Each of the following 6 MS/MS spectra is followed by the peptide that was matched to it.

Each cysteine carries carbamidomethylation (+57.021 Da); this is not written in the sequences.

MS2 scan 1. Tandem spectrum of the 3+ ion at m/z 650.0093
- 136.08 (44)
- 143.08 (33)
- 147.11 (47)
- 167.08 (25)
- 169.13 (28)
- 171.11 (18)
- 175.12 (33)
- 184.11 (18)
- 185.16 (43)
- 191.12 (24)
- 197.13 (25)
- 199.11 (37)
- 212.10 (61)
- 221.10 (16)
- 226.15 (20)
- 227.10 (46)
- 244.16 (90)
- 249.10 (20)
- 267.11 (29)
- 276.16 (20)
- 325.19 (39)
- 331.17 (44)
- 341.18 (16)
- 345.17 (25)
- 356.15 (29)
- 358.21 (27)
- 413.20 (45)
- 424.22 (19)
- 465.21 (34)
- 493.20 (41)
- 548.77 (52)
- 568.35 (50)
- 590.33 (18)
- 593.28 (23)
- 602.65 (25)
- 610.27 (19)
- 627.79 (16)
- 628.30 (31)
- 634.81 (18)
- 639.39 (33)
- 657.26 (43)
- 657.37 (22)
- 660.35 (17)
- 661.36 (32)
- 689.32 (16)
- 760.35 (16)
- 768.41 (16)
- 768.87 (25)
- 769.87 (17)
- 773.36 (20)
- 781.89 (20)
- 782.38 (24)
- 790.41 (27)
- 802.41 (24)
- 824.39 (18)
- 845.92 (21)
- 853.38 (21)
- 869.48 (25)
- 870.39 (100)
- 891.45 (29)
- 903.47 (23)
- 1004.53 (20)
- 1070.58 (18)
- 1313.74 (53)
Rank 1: AAPEEHPVLLTEAPLNPK and a sodium ion in place of a proton (+21.982 Da), position not fixed by the fragments
Reliability: 0.90
Annotated peaks: 244.16 = y(2) | 1313.74 = y(12) | 568.35 = y(5) | 147.11 = y(1) | 493.20 = int PEEH | 325.19 = int PLN | 639.39 = y(6) | 143.08 = b(2) | 891.45 = y(8) | 356.15 = int PEE | 790.41 = y(7) | 358.21 = y(3) | 602.65 = y(16)(3+) | 903.47 = y(16)(2+) | 657.37 = y(12)(2+) | 226.15 = y(2)-H2O | 1004.53 = y(9) | 276.16 = y(5)-NH3(2+) | 341.18 = y(3)-NH3 | 689.32 = int PEEHPV

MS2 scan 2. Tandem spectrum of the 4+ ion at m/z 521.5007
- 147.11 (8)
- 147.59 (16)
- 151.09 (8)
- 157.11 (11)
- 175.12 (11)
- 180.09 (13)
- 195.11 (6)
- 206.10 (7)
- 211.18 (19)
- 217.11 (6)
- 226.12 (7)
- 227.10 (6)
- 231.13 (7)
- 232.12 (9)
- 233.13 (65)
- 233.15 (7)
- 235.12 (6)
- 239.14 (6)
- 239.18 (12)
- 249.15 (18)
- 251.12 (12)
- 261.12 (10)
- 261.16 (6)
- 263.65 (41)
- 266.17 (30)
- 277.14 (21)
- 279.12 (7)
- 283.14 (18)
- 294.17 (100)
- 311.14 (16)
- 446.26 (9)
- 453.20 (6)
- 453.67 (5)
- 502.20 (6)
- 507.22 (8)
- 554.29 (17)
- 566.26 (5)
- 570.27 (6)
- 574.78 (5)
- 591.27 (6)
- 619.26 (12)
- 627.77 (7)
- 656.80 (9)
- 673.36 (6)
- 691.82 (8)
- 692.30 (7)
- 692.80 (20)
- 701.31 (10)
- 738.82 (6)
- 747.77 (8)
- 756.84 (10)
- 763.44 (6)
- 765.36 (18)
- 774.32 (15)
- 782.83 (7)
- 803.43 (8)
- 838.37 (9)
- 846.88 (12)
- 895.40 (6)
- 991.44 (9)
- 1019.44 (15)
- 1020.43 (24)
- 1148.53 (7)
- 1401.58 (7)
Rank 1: RHPYFYAPELLYYANK with a potassium ion in place of a proton (+37.956 Da); the site is not settled
Reliability: 0.90
Annotated peaks: 294.17 = b(2) | 266.17 = a(2) | 277.14 = b(2)-NH3 | 765.36 = y(12)(2+) | 554.29 = b(4) | 147.59 = b(2)(2+) | 846.88 = y(13)(2+) | 756.84 = y(12)-NH3(2+) | 656.80 = b(10)(2+) | 838.37 = y(13)-NH3(2+) | 691.82 = y(11)(2+) | 147.11 = y(1) | 1148.53 = y(9) | 895.40 = y(14)(2+) | 261.16 = y(2) | 566.26 = y(9)-NH3(2+) | 574.78 = y(9)(2+)

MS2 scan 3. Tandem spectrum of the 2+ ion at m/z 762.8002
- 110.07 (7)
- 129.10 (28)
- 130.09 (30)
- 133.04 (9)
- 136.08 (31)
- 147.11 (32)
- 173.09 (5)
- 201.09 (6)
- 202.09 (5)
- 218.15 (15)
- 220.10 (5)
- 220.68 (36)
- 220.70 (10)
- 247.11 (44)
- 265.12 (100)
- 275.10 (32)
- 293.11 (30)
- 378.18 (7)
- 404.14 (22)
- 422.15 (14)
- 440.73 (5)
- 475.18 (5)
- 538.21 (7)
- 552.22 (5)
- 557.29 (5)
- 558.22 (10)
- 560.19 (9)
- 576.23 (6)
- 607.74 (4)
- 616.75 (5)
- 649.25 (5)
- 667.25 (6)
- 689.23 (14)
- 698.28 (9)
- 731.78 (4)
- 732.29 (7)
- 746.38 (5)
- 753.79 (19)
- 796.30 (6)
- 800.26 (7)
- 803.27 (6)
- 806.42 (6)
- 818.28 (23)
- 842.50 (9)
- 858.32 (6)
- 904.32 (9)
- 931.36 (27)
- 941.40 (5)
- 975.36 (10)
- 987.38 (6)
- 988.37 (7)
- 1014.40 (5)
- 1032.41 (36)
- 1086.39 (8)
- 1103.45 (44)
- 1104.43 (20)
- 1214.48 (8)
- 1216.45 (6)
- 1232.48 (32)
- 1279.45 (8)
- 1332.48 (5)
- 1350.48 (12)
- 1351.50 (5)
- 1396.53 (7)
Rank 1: EYEATLEECCAK + a sodium ion in place of a proton (+21.982 Da) (site open)
Reliability: 0.90
Annotated peaks: 265.12 = a(2) | 1103.45 = y(9) | 1032.41 = y(8) | 275.10 = b(2)-H2O | 147.11 = y(1) | 1232.48 = y(10) | 136.08 = imm Y | 130.09 = y(1)-NH3 | 293.11 = b(2) | 129.10 = y(1)-H2O | 931.36 = y(7) | 818.28 = y(6) | 404.14 = b(3)-H2O | 753.79 = prec-H2O(2+) | 218.15 = y(2) | 422.15 = b(3) | 689.23 = y(5) | 698.28 = y(11)(2+) | 133.04 = imm C(cam) | 1214.48 = y(10)-H2O | 378.18 = y(3) | 538.21 = y(4) | 800.26 = y(6)-H2O | 576.23 = b(5)-H2O | 201.09 = int EA | 987.38 = b(8) | 1014.40 = y(8)-H2O | 616.75 = y(10)(2+) | 475.18 = b(4)-H2O | 173.09 = int AT | 552.22 = y(9)(2+) | 607.74 = y(10)-H2O(2+)

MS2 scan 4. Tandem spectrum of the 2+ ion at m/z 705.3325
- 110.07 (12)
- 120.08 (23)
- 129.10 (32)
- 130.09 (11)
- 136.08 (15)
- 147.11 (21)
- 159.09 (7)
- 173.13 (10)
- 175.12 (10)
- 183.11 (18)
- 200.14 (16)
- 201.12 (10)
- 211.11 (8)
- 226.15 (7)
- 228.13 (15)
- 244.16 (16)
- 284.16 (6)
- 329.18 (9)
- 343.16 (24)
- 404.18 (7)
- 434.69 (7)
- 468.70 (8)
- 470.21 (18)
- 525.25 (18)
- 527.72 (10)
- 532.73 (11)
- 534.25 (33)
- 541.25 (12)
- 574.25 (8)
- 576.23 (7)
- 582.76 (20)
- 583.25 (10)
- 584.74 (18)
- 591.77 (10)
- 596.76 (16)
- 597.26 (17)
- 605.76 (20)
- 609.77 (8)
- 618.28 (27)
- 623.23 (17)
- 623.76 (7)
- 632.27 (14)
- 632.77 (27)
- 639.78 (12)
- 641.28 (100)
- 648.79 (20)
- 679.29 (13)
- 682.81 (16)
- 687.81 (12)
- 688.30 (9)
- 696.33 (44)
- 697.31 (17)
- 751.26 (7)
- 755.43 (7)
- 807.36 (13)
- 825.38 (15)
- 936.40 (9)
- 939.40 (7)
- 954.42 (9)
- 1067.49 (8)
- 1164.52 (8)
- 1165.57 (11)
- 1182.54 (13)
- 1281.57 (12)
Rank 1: LNDLEEALQQAK + a calcium ion in place of two protons (+37.947 Da) (site open)
Reliability: 0.90
Annotated peaks: 696.33 = prec-H2O(2+) | 534.25 = y(9)(2+) | 129.10 = y(1)-H2O | 343.16 = b(3) | 147.11 = y(1) | 582.76 = y(10)-H2O(2+) | 648.79 = y(11)(2+) | 525.25 = y(9)-H2O(2+) | 623.23 = b(5) | 200.14 = a(2) | 228.13 = b(2) | 1182.54 = y(10) | 639.78 = y(11)-H2O(2+) | 130.09 = y(1)-NH3 | 591.77 = y(10)(2+) | 201.12 = y(2)-NH3 | 583.25 = y(10)-NH3(2+) | 936.40 = b(8) | 329.18 = y(3)-NH3 | 954.42 = y(8) | 211.11 = b(2)-NH3 | 1164.52 = y(10)-H2O | 468.70 = y(8)-H2O(2+) | 1067.49 = y(9)

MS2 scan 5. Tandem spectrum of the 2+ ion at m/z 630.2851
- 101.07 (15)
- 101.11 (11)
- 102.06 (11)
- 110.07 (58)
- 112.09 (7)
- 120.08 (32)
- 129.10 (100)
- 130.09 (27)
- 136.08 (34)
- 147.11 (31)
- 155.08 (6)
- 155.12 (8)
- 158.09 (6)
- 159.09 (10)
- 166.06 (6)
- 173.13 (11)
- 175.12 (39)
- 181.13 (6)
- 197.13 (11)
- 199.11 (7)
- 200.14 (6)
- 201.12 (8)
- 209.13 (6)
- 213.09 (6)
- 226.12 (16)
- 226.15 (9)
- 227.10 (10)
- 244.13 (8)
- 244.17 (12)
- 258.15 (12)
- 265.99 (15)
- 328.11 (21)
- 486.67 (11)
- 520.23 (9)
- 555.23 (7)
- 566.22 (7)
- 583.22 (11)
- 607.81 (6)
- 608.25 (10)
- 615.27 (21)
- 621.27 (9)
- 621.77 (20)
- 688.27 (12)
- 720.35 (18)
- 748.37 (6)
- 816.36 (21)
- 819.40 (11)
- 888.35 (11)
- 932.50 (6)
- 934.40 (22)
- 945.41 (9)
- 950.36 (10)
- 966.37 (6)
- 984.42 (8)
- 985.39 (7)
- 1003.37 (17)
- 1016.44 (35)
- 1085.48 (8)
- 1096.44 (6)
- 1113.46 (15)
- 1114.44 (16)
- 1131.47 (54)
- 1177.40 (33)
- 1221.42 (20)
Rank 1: KDAEAWFNEK + a sodium ion in place of a proton (+21.982 Da) (site open)
Reliability: 0.90
Annotated peaks: 129.10 = y(1)-H2O | 1131.47 = y(9) | 1016.44 = y(8) | 120.08 = imm F | 147.11 = y(1) | 130.09 = y(1)-NH3 | 816.36 = y(6) | 621.77 = prec-NH3(2+) | 226.12 = b(2)-H2O | 1114.44 = y(9)-NH3 | 1113.46 = b(9) | 102.06 = imm E | 101.11 = a(1) | 227.10 = b(2)-NH3 | 159.09 = imm W | 621.27 = prec-H2O(2+) | 945.41 = y(7) | 244.13 = b(2) | 1096.44 = b(9)-NH3

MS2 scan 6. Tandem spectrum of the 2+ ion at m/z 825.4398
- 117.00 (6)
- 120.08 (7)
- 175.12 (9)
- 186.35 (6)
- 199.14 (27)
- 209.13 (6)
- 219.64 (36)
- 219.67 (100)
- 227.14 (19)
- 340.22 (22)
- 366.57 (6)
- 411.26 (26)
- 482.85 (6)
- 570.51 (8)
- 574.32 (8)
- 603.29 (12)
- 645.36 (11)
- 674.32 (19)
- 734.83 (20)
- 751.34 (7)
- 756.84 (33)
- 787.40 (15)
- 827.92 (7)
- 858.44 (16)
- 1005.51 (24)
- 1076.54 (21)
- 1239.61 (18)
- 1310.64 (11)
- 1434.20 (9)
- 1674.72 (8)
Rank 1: (+42.01)-ALLAYAFALAGNQER
Reliability: 0.85
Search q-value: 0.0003
Annotated peaks: 199.14 = a(2) | 411.26 = b(4) | 1005.51 = y(9) | 340.22 = b(3) | 1076.54 = y(10) | 227.14 = b(2) | 674.32 = y(6) | 1239.61 = y(11) | 858.44 = y(8) | 787.40 = y(7) | 603.29 = y(5) | 1310.64 = y(12) | 645.36 = b(6) | 175.12 = y(1) | 574.32 = b(5) | 120.08 = imm F | 209.13 = b(2)-H2O

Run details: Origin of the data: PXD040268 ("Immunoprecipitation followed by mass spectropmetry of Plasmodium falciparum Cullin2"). The origin of the sample is Plasmodium falciparum 3D7. Saponin-isolated parasites lysed in NP-40 buffer, anti-HA immunoprecipitation with protein A/G beads, SDS elution, in-gel stacking, trypsin digestion; LC-MS/MS on Q Exactive HF with HCD fragmentation. The sample: material: asexual blood-stage parasites (saponin-isolated); genotype: PfCullin-2-cDDHA knock-in (HA-tagged); treatment: bait PfCullin-2-HA; extract: anti-HA immunoprecipitate. The digesting enzyme was trypsin. Instrument: Q Exactive HF (fragmentation by HCD).